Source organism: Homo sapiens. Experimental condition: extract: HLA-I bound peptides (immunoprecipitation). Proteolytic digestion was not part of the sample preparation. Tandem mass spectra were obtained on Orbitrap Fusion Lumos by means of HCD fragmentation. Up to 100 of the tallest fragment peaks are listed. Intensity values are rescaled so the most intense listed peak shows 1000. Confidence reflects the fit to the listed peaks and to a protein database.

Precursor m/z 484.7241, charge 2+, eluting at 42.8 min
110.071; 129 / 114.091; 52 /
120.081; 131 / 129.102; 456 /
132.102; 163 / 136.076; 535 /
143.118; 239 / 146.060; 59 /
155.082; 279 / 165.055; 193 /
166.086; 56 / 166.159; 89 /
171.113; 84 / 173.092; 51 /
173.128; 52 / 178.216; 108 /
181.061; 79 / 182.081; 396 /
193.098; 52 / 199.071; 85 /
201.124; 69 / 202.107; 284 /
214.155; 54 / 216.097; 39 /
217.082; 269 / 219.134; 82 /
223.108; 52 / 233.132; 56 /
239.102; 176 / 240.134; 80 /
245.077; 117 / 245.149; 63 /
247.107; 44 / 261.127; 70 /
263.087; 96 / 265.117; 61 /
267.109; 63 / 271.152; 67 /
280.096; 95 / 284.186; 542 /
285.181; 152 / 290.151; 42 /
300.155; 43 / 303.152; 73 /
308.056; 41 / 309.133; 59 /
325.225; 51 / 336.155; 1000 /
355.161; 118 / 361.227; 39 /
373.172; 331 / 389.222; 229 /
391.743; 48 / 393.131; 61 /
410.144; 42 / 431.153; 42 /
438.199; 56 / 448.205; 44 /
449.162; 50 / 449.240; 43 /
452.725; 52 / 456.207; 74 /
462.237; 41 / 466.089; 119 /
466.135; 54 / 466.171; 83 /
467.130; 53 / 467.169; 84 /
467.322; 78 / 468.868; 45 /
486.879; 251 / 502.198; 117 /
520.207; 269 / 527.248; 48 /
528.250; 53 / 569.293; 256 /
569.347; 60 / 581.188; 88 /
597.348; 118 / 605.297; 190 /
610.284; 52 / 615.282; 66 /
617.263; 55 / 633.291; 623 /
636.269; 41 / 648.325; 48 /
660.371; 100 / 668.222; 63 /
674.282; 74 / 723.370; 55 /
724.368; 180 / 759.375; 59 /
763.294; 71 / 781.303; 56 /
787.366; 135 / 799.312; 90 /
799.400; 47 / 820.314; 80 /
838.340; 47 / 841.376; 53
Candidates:
1) DEKM[+15.9949]IPGY | 99%
Modified residues: oxidation on M4; Elemental formula: C42H65N9O15S; Calculated mass: 967.4321 Da; Explained intensity: 44%; Backbone bonds with an ion: 6 of 7; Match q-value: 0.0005; Source protein: Anoctamin-10 (ANO10, Q9NW15); Taxon: Homo sapiens; Measured neutral mass: 967.434 Da; Order not fixed by the main ion series: D1-E2
Fragment assignments:
Y immonium: 136.076
y1: 182.081
a2: 217.082
y2: 239.102
b2: 245.077
y3: 336.155
b3-H2O: 355.161
b3: 373.172
int. KM[+15.9949]I: 389.222
y4: 449.240
p-CH4SO 2+: 452.725
b4-CH4SO: 456.207
b4-H2O: 502.198
b4: 520.207
b5-CH4SO: 569.293
a5: 605.297
b5-H2O: 615.282
b5: 633.291
y6-CH4SO: 660.371
b7-CH4SO: 723.370
y6: 724.368
a7: 759.375
b7: 787.366